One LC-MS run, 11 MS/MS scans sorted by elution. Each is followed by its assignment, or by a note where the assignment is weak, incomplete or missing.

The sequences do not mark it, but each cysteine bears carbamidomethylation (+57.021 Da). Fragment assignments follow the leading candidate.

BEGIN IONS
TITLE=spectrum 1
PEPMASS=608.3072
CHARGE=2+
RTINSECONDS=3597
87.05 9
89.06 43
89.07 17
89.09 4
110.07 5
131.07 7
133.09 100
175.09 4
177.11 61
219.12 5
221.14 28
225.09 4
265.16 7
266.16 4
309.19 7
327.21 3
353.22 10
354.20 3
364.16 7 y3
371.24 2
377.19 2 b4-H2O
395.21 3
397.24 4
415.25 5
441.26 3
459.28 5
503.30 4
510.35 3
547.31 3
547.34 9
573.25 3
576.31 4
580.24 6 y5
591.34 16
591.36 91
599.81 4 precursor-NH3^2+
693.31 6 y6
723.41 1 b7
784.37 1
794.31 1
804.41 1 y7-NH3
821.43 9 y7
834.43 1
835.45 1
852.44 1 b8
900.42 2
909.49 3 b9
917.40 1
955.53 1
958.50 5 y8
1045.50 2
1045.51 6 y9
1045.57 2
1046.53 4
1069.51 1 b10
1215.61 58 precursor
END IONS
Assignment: AVSHKISEGCK
Confidence: probable
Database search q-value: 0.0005; Protein match: Co-chaperonin GroES (groES, P0A0R3); Protein's organism: Helicobacter pylori

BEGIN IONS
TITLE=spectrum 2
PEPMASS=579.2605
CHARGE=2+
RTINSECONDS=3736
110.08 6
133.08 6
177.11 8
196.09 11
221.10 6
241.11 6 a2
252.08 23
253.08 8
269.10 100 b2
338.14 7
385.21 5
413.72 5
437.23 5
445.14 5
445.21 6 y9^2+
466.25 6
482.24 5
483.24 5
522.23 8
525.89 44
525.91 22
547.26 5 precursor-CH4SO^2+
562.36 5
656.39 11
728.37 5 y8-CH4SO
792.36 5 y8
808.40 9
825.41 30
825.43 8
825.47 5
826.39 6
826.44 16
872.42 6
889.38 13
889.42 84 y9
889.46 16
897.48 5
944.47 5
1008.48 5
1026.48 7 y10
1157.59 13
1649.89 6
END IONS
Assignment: MHPGNNVGM[Oxidation]GK
Confidence: probable
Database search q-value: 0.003; Protein match: Large ribosomal subunit protein bL27 (rpmA, P56050); Protein's organism: Helicobacter pylori

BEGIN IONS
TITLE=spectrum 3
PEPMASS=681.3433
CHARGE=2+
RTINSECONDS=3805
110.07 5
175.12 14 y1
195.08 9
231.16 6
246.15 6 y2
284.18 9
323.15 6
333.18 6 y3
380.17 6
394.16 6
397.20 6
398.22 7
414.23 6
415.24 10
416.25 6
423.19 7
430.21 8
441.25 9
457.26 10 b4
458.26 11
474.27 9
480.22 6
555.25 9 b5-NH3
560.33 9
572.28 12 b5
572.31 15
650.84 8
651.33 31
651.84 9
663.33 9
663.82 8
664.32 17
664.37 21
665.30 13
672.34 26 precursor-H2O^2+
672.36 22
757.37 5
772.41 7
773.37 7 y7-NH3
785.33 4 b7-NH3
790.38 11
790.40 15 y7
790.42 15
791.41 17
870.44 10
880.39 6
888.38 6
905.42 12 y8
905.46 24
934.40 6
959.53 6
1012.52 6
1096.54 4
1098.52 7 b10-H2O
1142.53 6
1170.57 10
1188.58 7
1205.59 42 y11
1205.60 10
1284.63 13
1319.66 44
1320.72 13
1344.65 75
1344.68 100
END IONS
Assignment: RGSRDETINSAR
Confidence: probable
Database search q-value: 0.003; Protein match: 36 kDa antigen (HP_1488, P94851); Protein's organism: Helicobacter pylori

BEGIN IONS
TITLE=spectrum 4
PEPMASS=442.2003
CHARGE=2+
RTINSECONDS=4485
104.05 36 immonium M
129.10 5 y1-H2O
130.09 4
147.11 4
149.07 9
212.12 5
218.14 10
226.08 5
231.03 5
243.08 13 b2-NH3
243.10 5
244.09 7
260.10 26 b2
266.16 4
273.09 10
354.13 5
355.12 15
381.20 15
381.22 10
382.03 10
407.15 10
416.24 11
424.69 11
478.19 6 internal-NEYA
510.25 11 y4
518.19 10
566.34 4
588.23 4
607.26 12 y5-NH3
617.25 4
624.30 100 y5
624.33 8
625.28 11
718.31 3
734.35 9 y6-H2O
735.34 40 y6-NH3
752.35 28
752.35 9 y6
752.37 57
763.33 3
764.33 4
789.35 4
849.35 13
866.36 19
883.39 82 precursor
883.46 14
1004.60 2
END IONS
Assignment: MQNEYAK
Confidence: possible

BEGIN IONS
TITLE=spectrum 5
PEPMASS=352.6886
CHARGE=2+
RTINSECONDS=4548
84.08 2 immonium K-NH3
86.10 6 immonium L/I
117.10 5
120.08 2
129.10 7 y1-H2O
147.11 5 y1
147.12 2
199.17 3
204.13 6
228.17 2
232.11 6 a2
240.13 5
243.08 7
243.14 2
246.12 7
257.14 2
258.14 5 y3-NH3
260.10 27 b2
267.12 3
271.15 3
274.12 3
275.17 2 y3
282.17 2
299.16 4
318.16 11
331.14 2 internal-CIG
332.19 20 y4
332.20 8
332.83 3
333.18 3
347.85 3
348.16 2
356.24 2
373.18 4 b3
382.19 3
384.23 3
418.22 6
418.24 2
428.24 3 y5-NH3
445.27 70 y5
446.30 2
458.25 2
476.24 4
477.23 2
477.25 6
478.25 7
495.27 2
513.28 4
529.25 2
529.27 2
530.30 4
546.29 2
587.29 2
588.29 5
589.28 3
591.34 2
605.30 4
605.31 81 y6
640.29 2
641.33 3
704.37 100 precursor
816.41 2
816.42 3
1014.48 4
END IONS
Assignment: VCIGGAK
Confidence: likely

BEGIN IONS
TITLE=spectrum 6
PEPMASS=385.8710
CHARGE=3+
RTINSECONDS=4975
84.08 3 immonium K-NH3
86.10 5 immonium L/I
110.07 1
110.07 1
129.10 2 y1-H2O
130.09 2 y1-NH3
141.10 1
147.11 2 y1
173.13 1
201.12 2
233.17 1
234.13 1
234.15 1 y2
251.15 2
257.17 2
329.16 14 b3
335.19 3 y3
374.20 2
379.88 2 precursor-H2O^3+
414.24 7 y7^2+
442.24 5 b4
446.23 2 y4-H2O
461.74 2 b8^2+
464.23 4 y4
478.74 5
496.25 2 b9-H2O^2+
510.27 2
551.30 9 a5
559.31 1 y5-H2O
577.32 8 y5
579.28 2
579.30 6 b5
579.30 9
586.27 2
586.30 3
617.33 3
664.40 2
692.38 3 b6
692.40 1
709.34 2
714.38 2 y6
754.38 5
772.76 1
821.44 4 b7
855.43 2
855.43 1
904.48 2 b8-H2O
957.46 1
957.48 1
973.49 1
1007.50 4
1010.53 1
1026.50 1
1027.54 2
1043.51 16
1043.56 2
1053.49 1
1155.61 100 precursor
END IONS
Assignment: GRDIHLETSK
Confidence: confident
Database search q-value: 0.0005; Protein match: DNA polymerase I (polA, P56105); Protein's organism: Helicobacter pylori

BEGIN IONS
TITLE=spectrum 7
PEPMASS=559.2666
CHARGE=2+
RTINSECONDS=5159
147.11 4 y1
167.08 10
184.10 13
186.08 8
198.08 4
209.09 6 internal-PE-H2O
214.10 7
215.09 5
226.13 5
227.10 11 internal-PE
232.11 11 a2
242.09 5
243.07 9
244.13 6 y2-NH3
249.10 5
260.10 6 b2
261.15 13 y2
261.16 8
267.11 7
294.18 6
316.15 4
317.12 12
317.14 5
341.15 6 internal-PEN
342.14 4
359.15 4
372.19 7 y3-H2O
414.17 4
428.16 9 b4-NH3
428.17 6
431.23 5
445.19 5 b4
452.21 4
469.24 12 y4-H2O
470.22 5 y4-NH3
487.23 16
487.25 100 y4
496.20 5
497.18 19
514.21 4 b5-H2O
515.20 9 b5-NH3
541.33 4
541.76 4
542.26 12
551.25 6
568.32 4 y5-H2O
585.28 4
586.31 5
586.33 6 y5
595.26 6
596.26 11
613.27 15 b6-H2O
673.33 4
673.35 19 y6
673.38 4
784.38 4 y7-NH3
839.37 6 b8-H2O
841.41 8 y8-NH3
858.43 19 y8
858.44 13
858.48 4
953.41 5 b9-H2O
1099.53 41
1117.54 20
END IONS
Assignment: QMGQSVPENK
Confidence: confident
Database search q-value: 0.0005; Protein match: Chaperone protein HtpG (htpG, A0AAE7P6Z3); Protein's organism: Helicobacter pylori

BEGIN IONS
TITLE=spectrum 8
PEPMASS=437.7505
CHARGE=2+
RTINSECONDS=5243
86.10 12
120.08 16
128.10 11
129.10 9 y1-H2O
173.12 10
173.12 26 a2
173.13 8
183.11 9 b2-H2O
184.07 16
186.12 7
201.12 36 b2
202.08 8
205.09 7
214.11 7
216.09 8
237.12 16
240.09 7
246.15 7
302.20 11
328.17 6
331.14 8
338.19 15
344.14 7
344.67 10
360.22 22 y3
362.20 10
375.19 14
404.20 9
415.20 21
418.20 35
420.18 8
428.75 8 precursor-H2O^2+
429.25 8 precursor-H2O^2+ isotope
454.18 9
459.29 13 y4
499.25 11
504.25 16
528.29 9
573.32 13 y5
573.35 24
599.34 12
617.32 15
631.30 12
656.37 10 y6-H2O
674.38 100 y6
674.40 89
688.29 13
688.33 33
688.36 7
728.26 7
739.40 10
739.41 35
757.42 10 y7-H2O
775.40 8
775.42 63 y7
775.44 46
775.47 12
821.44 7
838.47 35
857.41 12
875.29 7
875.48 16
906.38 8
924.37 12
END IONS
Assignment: VTTNVNVK
Confidence: possible

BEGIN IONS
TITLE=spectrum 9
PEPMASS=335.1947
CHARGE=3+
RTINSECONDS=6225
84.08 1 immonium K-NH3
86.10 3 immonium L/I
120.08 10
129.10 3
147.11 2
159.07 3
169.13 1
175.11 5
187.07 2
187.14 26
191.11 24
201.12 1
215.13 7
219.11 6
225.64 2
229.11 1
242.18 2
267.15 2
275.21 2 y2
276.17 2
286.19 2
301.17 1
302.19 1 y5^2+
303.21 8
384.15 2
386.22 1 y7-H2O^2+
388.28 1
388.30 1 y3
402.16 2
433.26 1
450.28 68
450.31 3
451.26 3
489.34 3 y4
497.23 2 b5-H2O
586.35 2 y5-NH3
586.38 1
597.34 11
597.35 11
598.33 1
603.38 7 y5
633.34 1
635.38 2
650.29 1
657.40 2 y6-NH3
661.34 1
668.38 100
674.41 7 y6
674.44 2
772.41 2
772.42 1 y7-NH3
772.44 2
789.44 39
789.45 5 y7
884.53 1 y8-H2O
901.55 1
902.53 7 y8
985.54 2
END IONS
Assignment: TLDANTLKK
Confidence: probable
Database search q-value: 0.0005

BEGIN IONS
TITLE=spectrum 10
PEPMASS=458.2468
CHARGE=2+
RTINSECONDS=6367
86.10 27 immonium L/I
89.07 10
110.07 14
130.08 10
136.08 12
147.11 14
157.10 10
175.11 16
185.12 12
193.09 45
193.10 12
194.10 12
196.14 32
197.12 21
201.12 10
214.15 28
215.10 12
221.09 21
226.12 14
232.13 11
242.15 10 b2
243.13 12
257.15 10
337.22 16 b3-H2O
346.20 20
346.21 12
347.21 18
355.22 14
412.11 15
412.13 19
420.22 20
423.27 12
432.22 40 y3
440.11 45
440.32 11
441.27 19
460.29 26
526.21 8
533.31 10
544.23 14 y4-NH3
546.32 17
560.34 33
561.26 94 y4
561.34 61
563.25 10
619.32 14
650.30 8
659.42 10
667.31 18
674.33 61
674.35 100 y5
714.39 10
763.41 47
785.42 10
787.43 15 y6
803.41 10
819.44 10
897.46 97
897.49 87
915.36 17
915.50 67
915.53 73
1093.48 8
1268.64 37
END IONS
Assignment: QILEQER
Confidence: likely

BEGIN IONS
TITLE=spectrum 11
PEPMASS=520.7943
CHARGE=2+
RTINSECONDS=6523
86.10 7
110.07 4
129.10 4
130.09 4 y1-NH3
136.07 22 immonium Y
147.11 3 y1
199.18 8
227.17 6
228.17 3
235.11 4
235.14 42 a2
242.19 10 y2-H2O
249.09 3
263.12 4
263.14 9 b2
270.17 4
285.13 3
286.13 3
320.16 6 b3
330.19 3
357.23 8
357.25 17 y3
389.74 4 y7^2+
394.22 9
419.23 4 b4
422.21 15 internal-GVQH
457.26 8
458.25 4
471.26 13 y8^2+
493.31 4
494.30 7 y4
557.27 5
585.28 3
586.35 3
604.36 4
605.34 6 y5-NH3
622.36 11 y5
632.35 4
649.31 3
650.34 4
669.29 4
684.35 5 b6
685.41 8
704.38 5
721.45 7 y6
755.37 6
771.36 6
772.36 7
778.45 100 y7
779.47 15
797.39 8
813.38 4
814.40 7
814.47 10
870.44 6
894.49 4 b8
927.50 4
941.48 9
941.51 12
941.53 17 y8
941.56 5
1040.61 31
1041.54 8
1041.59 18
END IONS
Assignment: VYGVQHPIK
Confidence: confident
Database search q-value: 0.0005; Protein match: Ribonucleoside-diphosphate reductase subunit beta (nrdB, P55983); Protein's organism: Helicobacter pylori

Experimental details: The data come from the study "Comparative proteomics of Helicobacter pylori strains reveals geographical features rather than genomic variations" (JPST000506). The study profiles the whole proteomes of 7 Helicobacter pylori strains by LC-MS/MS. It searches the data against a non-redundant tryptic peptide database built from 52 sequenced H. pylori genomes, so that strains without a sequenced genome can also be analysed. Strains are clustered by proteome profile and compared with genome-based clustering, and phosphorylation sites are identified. The sample: organism: Helicobacter pylori. Proteolysis: trypsin.